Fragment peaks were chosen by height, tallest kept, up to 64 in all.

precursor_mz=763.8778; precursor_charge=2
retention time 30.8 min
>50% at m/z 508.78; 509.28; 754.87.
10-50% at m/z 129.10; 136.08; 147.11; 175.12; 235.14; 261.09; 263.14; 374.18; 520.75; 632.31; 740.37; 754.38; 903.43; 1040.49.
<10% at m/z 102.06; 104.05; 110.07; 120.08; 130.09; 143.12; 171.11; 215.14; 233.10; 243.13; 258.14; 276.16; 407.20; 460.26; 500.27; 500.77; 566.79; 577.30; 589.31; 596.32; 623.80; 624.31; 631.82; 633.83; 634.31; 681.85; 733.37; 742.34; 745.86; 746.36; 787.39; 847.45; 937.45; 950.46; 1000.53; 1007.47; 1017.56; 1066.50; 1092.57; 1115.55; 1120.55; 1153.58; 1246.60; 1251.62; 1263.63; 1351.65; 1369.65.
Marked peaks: {"y1 +K": 147.11, "y2 +E": 276.16, "y3 +M": 407.20, "y5 +GL": 577.30, "y6 +Y": 740.37, "y7 +Y": 903.43, "y8 +H": 1040.49, "y8^2+": 520.75, "y9 +I": 1153.58, "y10^2+ +L": 633.83, "b2 +ME": 261.09, "b3 +L": 374.18, "b5 +IH": 624.31, "b6 +Y": 787.39, "b7 +Y": 950.46, "b8 +G": 1007.47, "b9 +L": 1120.55, "y1-18": 129.10, "y1-17": 130.09, "y2-18": 258.14, "a2": 233.10, "parent-18^2+": 754.87, "internal-GL-28": 143.12, "internal-GL": 171.11, "internal-EL-28": 215.14, "internal-EL": 243.13, "immonium E": 102.06, "immonium M": 104.05, "immonium H": 110.07, "immonium Y": 136.08}
Plausible peptides:
1) MELIHYYGLMEK, 0.95
Molecular formula: C70H107N15O19S2
Matched intensity: 48%
Protein: Basic helix-loop-helix dimerization domain bHLH:Peptidase U7:Signal peptide peptidase, SppA 36 kDa type (MMP1069, Q6LYC2)
Protein positions: 148-159
Protein's organism: Methanococcus maripaludis
Order taken from the database: M1-E2

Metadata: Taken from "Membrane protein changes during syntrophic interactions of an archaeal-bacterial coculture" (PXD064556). The study covers Nitratidesulfovibrio vulgaris str. Hildenborough and Methanococcus maripaludis S2. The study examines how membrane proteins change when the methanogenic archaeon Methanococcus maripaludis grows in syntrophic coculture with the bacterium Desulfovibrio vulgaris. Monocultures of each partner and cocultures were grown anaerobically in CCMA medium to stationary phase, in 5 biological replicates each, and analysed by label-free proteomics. Digested with trypsin. Fragmentation by HCD; spectra measured on Orbitrap Exploris 480.